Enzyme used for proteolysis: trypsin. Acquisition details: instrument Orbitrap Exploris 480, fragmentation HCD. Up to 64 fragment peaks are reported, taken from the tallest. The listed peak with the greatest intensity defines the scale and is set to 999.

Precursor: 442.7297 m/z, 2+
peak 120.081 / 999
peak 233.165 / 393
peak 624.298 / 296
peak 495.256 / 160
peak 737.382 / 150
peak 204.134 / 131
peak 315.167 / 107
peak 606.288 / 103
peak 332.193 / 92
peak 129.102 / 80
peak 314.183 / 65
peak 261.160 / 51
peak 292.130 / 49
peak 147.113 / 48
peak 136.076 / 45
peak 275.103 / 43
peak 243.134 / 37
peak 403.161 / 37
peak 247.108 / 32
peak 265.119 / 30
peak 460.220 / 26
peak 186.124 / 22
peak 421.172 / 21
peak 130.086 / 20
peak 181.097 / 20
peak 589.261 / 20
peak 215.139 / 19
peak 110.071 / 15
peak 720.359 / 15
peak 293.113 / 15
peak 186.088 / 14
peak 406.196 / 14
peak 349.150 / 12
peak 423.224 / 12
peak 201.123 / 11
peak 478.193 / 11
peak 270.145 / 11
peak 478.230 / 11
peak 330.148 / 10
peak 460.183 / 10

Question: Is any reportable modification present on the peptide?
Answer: None to report.

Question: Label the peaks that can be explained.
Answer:
147.113 y1
204.134 y2
332.193 y3
495.256 y4
624.298 y5
737.382 y6
261.160 b2
129.102 y1-H2O
130.086 y1-NH3
186.124 y2-H2O
314.183 y3-H2O
315.167 y3-NH3
478.230 y4-NH3
606.288 y5-H2O
720.359 y6-NH3
233.165 a2
186.088 int QG
215.139 int LE-CO
243.134 int LE
265.119 int EY-CO
275.103 int EY-H2O
292.130 int YQ
293.113 int EY
349.150 int YQG
403.161 int EYQ-H2O
406.196 int LEY
421.172 int EYQ
478.193 int EYQG
120.081 imm F
136.076 imm Y

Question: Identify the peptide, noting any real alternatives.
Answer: FLEYQGK - almost certain

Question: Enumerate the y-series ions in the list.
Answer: y1, y2, y3, y4, y5 and y6.